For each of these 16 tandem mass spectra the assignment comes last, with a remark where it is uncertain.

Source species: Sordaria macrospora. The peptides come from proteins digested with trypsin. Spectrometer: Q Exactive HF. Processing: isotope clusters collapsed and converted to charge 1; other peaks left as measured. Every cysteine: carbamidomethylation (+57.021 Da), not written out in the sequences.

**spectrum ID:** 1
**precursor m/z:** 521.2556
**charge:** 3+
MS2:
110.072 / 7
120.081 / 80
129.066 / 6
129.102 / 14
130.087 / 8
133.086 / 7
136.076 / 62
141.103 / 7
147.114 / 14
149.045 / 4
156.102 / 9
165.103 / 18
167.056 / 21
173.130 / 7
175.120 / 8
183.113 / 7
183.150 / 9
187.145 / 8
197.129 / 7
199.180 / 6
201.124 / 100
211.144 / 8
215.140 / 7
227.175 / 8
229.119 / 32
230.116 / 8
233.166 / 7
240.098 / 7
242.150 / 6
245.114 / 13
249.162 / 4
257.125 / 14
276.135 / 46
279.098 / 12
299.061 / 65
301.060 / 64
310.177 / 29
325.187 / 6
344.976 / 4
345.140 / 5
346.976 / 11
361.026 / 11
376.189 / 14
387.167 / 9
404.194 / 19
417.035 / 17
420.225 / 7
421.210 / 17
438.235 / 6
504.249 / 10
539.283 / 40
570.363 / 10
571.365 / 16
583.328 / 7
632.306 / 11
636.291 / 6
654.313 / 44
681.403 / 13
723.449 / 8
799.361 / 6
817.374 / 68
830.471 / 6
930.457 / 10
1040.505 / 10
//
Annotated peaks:
m/z 147.11: y1
m/z 310.18: y2
m/z 438.24: y3
m/z 539.28: y4
m/z 654.31: y5
m/z 817.37: y6
m/z 930.46: y7
m/z 229.12: b2
m/z 376.19: b3
m/z 504.25: b4
m/z 632.31: b5
m/z 129.10: y1-H2O
m/z 130.09: y1-NH3
m/z 420.23: y3-H2O
m/z 421.21: y3-NH3
m/z 799.36: y6-H2O
m/z 1040.51: y8-H2O
m/z 201.12: a2
m/z 230.12: int(TQ)
m/z 242.15: int(QI)
m/z 257.13: int(QQ)
m/z 276.14: int(FQ)
m/z 279.10: int(YD)
m/z 345.14: int(DTQ)
m/z 404.19: int(FQQ)
m/z 120.08: imm. F
m/z 136.08: imm. Y
Suggested sequence: DIFQQIYDTQYK
Confidence in the match: confident
Calculated monoisotopic mass: 1560.7460 Da

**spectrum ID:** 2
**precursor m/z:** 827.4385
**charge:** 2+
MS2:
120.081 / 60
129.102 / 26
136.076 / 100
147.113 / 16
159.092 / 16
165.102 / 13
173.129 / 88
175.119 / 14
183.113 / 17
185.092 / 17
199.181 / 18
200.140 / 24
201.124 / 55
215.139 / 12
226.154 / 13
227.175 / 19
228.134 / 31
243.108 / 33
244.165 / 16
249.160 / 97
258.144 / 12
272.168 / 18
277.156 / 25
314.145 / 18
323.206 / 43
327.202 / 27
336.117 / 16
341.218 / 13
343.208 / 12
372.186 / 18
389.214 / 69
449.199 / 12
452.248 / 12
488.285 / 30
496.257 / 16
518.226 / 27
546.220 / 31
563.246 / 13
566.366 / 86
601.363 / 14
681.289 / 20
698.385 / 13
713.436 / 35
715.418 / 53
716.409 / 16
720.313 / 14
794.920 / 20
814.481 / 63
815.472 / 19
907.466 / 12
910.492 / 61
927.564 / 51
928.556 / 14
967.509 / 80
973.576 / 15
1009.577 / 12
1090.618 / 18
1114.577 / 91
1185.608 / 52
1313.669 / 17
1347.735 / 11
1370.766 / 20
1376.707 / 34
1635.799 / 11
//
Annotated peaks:
m/z 175.12: y1
m/z 272.17: y2
m/z 343.21: y3
m/z 910.49: y9
m/z 967.51: y10
m/z 1114.58: y11
m/z 1185.61: y12
m/z 1313.67: y13
m/z 227.18: b2
m/z 341.22: b3
m/z 323.21: b3-H2O
m/z 452.25: b4-NH3
m/z 199.18: a2
m/z 314.15: int(NQA)
m/z 120.08: imm. F
m/z 159.09: imm. W
Suggested sequence: ILNQAFGPGGWGLAPR
Confidence in the match: probable
Calculated monoisotopic mass: 1652.8787 Da
Probably mixed in: LYGDNYLVNLVNQK [z=2] - y1 147.11, b2 277.16, y3 389.21, b4 449.20, y4 488.29, b5 563.25, y5 601.36, y7 814.48, y8 927.56, y9 1090.62, y12 1376.71

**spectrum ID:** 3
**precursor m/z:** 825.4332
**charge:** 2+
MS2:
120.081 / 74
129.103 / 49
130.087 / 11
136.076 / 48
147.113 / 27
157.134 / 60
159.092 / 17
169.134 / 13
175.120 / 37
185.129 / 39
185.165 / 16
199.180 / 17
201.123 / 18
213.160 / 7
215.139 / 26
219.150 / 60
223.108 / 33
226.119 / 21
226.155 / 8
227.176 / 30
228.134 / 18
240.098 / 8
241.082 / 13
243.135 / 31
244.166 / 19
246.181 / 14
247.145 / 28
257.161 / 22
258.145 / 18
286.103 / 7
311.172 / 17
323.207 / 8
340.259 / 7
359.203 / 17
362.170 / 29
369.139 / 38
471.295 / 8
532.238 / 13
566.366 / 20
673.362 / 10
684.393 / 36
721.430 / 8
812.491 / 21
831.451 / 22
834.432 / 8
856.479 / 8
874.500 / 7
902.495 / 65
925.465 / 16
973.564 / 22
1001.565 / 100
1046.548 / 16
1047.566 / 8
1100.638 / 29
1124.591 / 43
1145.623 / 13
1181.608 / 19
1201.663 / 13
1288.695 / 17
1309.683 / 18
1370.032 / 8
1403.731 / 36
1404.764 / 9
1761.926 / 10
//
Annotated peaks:
m/z 147.11: y1
m/z 1001.57: y9
m/z 1288.70: y12
m/z 1403.73: y13
m/z 247.15: b2
m/z 362.17: b3
m/z 129.10: y1-H2O
m/z 130.09: y1-NH3
m/z 219.15: a2
m/z 120.08: imm. F
Suggested sequence: FVDISSLNNVLSVDK
Confidence in the match: probable
Calculated monoisotopic mass: 1648.8672 Da

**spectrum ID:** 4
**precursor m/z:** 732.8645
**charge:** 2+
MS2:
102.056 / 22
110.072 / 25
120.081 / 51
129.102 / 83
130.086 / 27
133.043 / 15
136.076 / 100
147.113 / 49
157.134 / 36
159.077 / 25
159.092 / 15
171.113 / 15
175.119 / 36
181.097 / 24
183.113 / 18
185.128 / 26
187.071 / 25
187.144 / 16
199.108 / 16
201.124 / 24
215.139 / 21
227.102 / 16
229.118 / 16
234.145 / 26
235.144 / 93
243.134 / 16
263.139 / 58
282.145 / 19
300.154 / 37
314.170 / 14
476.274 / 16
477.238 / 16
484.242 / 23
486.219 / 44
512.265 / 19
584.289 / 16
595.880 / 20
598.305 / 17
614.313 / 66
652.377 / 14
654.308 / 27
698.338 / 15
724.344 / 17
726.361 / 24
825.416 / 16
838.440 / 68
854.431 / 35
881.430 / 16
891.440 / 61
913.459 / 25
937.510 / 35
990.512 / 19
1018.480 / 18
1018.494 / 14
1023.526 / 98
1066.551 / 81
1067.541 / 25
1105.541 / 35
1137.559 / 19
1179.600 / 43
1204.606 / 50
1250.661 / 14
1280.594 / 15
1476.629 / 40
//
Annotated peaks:
m/z 147.11: y1
m/z 234.15: y2
m/z 654.31: y6
m/z 881.43: y8
m/z 1018.49: y9
m/z 1280.59: y11
m/z 185.13: b2
m/z 300.15: b3
m/z 584.29: b5
m/z 129.10: y1-H2O
m/z 130.09: y1-NH3
m/z 282.15: b3-H2O
m/z 157.13: a2
m/z 724.34: precursor-NH3++
m/z 512.27: int(FHNL)
m/z 102.06: imm. E
m/z 110.07: imm. H
m/z 120.08: imm. F
Suggested sequence: AIDFHNLGFSESK
Confidence in the match: probable
Calculated monoisotopic mass: 1463.7045 Da

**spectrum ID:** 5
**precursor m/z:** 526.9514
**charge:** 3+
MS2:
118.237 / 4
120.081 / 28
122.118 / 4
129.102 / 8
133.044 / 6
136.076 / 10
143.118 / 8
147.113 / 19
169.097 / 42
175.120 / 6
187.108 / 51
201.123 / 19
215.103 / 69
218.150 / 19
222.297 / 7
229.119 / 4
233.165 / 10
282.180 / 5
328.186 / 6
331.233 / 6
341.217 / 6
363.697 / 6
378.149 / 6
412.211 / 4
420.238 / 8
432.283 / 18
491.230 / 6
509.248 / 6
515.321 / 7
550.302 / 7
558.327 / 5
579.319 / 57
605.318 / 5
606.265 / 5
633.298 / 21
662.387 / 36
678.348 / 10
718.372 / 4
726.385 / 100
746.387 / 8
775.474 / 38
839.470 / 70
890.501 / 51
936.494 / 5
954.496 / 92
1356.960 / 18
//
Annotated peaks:
m/z 147.11: y1
m/z 726.39: y6
m/z 363.70: y6++
m/z 839.47: y7
m/z 420.24: y7++
m/z 954.50: b8
m/z 129.10: y1-H2O
m/z 662.39: y6-CH4SO
m/z 775.47: y7-CH4SO
m/z 890.50: y8-CH4SO
m/z 936.49: b8-H2O
m/z 120.08: imm. F
Suggested sequence: RNKEPDITIAM(ox)FK
Confidence in the match: likely

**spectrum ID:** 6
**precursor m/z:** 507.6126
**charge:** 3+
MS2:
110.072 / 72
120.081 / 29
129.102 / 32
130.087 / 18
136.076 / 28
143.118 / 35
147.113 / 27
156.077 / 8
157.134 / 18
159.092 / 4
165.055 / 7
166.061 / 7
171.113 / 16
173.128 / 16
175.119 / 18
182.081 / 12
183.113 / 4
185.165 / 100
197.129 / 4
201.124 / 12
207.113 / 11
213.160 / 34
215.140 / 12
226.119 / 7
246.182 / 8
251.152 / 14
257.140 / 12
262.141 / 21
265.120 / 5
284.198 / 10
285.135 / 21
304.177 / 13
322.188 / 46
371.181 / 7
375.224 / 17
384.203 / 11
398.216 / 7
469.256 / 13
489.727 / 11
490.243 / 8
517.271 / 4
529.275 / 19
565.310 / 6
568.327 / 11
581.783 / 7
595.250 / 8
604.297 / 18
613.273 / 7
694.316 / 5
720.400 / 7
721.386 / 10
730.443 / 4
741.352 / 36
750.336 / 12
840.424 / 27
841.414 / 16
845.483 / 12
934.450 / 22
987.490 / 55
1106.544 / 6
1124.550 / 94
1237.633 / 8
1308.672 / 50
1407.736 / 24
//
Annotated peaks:
m/z 147.11: y1
m/z 262.14: y2
m/z 375.22: y3
m/z 604.30: y5
m/z 741.35: y6
m/z 371.18: y6++
m/z 840.42: y7
m/z 987.49: y8
m/z 1124.55: y9
m/z 1237.63: y10
m/z 1308.67: y11
m/z 1407.74: y12
m/z 213.16: b2
m/z 284.20: b3
m/z 129.10: y1-H2O
m/z 130.09: y1-NH3
m/z 1106.54: y9-H2O
m/z 185.17: a2
m/z 143.12: int(VA-CO)
m/z 171.11: int(VA)
m/z 251.15: int(LH)
m/z 257.14: int(HF-CO)
m/z 285.14: int(HF)
m/z 322.19: int(ALH)
m/z 384.20: int(HFV)
m/z 398.22: int(LHF)
m/z 469.26: int(ALHF)
m/z 110.07: imm. H
m/z 120.08: imm. F
Suggested sequence: LVALHFVHNDLDK
Confidence in the match: confident
Calculated monoisotopic mass: 1519.8147 Da

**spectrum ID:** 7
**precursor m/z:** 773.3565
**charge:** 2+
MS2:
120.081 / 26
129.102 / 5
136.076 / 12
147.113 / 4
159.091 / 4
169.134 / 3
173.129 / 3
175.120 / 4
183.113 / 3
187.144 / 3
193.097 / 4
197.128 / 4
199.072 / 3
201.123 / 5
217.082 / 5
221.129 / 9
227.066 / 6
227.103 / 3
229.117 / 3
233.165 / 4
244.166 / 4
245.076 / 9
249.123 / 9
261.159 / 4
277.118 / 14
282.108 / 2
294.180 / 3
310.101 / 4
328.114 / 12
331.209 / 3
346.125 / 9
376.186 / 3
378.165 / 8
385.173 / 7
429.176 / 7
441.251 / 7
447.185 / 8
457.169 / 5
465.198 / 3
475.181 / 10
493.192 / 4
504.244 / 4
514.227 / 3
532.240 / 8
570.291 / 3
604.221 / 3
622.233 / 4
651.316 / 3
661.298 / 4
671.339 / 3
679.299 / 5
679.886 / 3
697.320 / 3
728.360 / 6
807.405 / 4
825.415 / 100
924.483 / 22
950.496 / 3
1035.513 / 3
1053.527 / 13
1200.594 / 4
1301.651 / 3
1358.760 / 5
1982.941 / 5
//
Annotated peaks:
m/z 147.11: y1
m/z 294.18: y2
m/z 441.25: y3
m/z 570.29: y4
m/z 671.34: y5
m/z 728.36: y6
m/z 825.42: y7
m/z 924.48: y8
m/z 1053.53: y9
m/z 1200.59: y10
m/z 1301.65: y11
m/z 245.08: b2
m/z 346.13: b3
m/z 493.19: b4
m/z 622.23: b5
m/z 129.10: y1-H2O
m/z 807.41: y7-H2O
m/z 1035.51: y9-H2O
m/z 227.07: b2-H2O
m/z 328.11: b3-H2O
m/z 475.18: b4-H2O
m/z 604.22: b5-H2O
m/z 217.08: a2
m/z 465.20: a4
m/z 169.13: int(VP-CO)
m/z 197.13: int(VP)
m/z 201.12: int(EV-CO)
m/z 221.13: int(TF-CO)
m/z 229.12: int(EV)
m/z 249.12: int(TF)
m/z 277.12: int(FE)
m/z 376.19: int(FEV)
m/z 378.17: int(TFE)
m/z 385.17: int(PGTE)
m/z 532.24: int(PGTEF)
m/z 120.08: imm. F
Suggested sequence: EDTFEVPGTEFFK
Confidence in the match: confident
Calculated monoisotopic mass: 1544.7035 Da

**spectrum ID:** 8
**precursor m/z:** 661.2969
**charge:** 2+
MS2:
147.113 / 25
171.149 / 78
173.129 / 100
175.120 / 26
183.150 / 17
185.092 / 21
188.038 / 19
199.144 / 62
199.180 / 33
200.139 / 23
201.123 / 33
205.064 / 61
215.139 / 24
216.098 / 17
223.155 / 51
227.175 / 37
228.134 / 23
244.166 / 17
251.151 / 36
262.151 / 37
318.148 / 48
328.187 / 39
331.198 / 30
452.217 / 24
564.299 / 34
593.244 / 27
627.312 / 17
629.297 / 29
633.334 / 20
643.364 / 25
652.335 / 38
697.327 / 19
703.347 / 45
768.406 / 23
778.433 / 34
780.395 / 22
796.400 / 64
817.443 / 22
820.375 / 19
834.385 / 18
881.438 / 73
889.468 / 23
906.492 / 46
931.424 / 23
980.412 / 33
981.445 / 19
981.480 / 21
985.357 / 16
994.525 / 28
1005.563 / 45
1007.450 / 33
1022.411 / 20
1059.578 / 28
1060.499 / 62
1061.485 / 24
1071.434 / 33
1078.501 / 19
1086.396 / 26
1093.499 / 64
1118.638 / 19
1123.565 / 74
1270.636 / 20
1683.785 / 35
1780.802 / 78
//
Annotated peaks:
m/z 175.12: y1
m/z 262.15: y2
m/z 1071.43: y9
m/z 251.15: b2
m/z 1007.45: y9-CH4SO
m/z 223.16: a2
m/z 629.30: precursor-CH4SO++
Suggested sequence: HIDLGFDM(ox)DSR
Confidence in the match: probable
Calculated monoisotopic mass: 1320.5769 Da

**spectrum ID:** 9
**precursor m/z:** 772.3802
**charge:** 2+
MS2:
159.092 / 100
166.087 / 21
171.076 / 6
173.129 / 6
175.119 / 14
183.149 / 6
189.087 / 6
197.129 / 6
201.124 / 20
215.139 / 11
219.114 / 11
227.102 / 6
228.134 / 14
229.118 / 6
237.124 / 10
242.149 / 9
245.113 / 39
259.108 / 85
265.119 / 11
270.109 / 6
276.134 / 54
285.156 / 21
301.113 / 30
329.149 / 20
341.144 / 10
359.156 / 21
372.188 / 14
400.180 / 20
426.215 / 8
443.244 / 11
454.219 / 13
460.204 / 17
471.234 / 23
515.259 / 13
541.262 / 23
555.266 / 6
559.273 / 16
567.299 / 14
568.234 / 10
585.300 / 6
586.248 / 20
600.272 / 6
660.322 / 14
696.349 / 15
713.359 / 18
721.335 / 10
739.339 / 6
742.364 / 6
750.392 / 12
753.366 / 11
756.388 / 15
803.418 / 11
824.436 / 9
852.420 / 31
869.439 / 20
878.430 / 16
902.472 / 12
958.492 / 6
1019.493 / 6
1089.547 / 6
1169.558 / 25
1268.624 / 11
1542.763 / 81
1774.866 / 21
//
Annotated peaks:
m/z 276.13: y2
m/z 285.16: b3
m/z 471.23: b4
m/z 713.36: b6
m/z 1169.56: b11
m/z 1268.62: b12
m/z 600.27: y5-H2O
m/z 852.42: b8-NH3
m/z 301.11: int(GQD)
m/z 400.18: int(VGQD)
m/z 159.09: imm. W
Suggested sequence: LGNWIEGVGQDVWA
Confidence in the match: probable
Calculated monoisotopic mass: 1542.7467 Da

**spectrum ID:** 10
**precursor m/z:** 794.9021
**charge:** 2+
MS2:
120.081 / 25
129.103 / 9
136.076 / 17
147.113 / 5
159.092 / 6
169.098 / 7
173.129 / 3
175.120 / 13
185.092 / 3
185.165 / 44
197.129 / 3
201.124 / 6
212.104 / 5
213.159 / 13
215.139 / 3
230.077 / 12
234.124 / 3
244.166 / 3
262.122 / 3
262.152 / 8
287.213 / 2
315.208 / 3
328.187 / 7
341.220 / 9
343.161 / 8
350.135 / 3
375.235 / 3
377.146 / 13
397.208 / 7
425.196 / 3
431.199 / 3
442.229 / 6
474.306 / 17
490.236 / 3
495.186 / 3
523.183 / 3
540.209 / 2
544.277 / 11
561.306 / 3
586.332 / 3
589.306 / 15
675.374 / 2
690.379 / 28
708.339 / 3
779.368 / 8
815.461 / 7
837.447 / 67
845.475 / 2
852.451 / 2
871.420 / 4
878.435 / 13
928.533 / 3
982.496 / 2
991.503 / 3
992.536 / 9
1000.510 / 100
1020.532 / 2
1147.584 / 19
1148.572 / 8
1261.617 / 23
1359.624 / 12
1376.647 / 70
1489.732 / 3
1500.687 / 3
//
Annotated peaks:
m/z 175.12: y1
m/z 262.15: y2
m/z 375.24: y3
m/z 474.31: y4
m/z 690.38: y6
m/z 837.45: y7
m/z 1000.51: y8
m/z 1147.58: y9
m/z 1261.62: y10
m/z 1376.65: y11
m/z 1489.73: y12
m/z 213.16: b2
m/z 328.19: b3
m/z 442.23: b4
m/z 589.31: b5
m/z 982.50: y8-H2O
m/z 1359.62: y11-NH3
m/z 185.17: a2
m/z 561.31: a5
m/z 173.13: int(IS-CO)
m/z 201.12: int(IS)
m/z 230.08: int(DN)
m/z 343.16: int(IDN)
m/z 377.15: int(DNF)
m/z 540.21: int(DNFY)
m/z 120.08: imm. F
m/z 136.08: imm. Y
Suggested sequence: VIDNFYFTDVISR
Confidence in the match: confident
Calculated monoisotopic mass: 1587.7933 Da

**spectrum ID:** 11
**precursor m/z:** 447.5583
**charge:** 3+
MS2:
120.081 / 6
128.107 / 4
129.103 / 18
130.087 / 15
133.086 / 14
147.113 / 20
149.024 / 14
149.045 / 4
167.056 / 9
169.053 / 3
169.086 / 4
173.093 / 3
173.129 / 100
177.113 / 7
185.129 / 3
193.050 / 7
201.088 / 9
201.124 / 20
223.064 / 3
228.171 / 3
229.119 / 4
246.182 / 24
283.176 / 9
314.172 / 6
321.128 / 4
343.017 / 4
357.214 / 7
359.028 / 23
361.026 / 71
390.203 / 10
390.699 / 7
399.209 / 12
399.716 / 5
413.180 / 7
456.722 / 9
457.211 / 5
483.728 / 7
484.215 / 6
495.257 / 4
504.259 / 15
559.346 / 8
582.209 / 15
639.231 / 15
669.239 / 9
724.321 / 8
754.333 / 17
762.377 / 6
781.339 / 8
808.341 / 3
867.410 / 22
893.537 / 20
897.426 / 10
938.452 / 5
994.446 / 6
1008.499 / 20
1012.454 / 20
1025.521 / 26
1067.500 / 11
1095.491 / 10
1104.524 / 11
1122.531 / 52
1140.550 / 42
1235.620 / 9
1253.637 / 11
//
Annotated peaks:
m/z 483.73: y8++
m/z 228.17: b2
m/z 724.32: b6
m/z 1095.49: y9-H2O
m/z 120.08: imm. F
Suggested sequence: KVM(ox)DFSALEER
Confidence in the match: possible

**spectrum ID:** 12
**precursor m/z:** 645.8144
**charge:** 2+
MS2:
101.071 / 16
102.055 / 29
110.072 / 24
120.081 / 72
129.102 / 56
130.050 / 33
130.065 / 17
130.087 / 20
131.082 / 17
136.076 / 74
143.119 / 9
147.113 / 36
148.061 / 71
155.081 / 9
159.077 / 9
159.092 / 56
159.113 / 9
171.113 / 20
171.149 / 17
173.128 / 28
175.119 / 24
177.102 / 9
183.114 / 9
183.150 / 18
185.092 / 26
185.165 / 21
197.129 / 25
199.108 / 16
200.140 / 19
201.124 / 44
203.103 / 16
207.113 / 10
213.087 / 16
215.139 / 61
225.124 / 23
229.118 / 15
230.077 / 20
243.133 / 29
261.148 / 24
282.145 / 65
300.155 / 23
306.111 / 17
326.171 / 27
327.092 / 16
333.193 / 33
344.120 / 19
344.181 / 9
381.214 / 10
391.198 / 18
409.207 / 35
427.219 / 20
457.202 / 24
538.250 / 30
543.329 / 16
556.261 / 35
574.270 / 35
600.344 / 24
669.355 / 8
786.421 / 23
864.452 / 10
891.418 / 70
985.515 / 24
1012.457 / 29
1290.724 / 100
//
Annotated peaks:
m/z 147.11: y1
m/z 333.19: y2
m/z 543.33: y4
m/z 600.34: y5
m/z 786.42: y6
m/z 985.52: y8
m/z 159.08: b2
m/z 306.11: b3
m/z 129.10: y1-H2O
m/z 130.09: y1-NH3
m/z 131.08: a2
m/z 101.07: imm. Q
m/z 159.09: imm. W
Suggested sequence: SAM(ox)AQWGPIWK
Confidence in the match: probable
Calculated monoisotopic mass: 1289.6227 Da

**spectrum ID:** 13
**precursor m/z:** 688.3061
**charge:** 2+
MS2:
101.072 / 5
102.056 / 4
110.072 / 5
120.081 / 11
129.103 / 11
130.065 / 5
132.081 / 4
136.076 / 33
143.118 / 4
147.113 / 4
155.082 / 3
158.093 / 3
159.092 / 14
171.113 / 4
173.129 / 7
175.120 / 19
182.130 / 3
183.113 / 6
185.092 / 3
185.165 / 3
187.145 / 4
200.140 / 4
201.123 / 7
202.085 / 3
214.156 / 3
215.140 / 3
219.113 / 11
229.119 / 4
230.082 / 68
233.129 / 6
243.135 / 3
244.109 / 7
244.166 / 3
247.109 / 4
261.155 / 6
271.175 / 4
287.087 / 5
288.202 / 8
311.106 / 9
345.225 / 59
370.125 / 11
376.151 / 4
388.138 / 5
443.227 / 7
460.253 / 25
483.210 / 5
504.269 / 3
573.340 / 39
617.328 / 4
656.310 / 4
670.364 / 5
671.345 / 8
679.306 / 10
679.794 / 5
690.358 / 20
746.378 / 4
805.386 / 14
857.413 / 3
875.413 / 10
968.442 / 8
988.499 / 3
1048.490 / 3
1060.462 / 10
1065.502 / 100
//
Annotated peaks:
m/z 175.12: y1
m/z 288.20: y2
m/z 504.27: y4
m/z 690.36: y5
m/z 805.39: y6
m/z 968.44: y7
m/z 1065.50: y8
m/z 311.11: b2
m/z 158.09: y1-NH3
m/z 271.18: y2-NH3
m/z 1048.49: y8-NH3
m/z 247.11: b2-CH4SO
m/z 679.31: precursor-H2O++
m/z 679.79: precursor-NH3++
m/z 376.15: int(PYD)
m/z 102.06: imm. E
m/z 136.08: imm. Y
m/z 159.09: imm. W
Suggested sequence: YM(ox)PYDWSELR
Confidence in the match: confident
Calculated monoisotopic mass: 1374.5914 Da

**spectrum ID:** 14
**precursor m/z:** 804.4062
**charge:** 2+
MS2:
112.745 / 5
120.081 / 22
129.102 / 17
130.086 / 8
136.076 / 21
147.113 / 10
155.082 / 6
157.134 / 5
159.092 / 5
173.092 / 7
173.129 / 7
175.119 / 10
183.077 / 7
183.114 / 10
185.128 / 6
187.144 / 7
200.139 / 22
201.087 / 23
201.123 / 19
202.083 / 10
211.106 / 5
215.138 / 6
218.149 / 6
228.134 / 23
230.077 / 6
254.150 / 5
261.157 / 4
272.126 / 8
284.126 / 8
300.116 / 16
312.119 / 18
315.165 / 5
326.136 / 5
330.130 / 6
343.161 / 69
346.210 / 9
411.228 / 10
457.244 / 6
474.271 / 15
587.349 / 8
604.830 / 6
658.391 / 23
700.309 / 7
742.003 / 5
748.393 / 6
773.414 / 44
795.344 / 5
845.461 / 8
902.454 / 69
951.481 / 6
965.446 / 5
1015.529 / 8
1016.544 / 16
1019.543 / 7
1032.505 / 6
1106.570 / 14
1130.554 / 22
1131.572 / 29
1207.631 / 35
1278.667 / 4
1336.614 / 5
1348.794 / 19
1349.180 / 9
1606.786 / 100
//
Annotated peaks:
m/z 147.11: y1
m/z 261.16: y2
m/z 748.39: y6
m/z 1019.54: y9
m/z 1106.57: y10
m/z 1207.63: y11
m/z 1278.67: y12
m/z 201.09: b2
m/z 330.13: b3
m/z 129.10: y1-H2O
m/z 130.09: y1-NH3
m/z 183.08: b2-H2O
m/z 312.12: b3-H2O
m/z 173.09: a2
Suggested sequence: EAEATSSALCLTLNK
Confidence in the match: probable
Calculated monoisotopic mass: 1606.7872 Da

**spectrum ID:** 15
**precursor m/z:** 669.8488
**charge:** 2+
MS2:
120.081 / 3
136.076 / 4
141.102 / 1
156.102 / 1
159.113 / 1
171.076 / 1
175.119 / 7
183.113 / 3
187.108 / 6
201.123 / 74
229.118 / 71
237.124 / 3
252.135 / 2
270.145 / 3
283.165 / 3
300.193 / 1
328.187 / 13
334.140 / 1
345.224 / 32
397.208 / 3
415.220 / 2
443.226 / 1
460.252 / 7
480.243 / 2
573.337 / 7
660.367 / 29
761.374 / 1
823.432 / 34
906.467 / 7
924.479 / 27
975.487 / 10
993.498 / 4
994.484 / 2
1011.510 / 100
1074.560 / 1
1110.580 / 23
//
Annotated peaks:
m/z 175.12: y1
m/z 345.22: y3
m/z 460.25: y4
m/z 573.34: y5
m/z 660.37: y6
m/z 823.43: y7
m/z 924.48: y8
m/z 1011.51: y9
m/z 1110.58: y10
m/z 229.12: b2
m/z 328.19: b3
m/z 415.22: b4
m/z 443.23: y4-NH3
m/z 906.47: y8-H2O
m/z 993.50: y9-H2O
m/z 397.21: b4-H2O
m/z 201.12: a2
m/z 300.19: a3
m/z 159.11: int(VS-CO)
m/z 187.11: int(VS)
m/z 136.08: imm. Y
Suggested sequence: DLVSTYSIDGLR
Confidence in the match: confident
Calculated monoisotopic mass: 1337.6827 Da

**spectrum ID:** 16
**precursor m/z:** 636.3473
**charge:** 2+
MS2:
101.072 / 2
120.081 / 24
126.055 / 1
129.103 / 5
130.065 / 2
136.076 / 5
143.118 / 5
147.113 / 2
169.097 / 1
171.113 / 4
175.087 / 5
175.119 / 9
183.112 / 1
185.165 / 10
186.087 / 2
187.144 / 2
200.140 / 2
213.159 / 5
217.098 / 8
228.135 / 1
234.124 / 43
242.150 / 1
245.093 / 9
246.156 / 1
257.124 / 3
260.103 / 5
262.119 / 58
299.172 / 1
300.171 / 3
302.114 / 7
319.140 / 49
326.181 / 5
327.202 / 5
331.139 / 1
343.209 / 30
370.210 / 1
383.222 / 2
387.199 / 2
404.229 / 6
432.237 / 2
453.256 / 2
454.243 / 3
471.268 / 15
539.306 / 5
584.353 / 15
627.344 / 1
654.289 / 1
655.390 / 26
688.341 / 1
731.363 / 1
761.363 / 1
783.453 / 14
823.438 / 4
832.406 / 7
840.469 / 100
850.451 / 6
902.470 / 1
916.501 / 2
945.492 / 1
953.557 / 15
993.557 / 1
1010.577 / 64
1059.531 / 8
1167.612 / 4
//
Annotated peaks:
m/z 175.12: y1
m/z 246.16: y2
m/z 343.21: y3
m/z 471.27: y4
m/z 584.35: y5
m/z 655.39: y6
m/z 783.45: y7
m/z 840.47: y8
m/z 953.56: y9
m/z 1010.58: y10
m/z 262.12: b2
m/z 319.14: b3
m/z 688.34: b7
m/z 326.18: y3-NH3
m/z 453.26: y4-H2O
m/z 454.24: y4-NH3
m/z 823.44: y8-NH3
m/z 993.56: y10-NH3
m/z 245.09: b2-NH3
m/z 302.11: b3-NH3
m/z 234.12: a2
m/z 627.34: precursor-H2O++
m/z 143.12: int(GI-CO)
m/z 169.10: int(PA)
m/z 171.11: int(GI)
m/z 186.09: int(GQ)
m/z 228.14: int(GIG)
m/z 242.15: int(IQ)
m/z 257.12: int(GQA)
m/z 299.17: int(IGQ)
m/z 370.21: int(IGQA)
m/z 101.07: imm. Q
m/z 120.08: imm. F
Suggested sequence: NFGIGQAIQPAR
Confidence in the match: confident
Calculated monoisotopic mass: 1270.6782 Da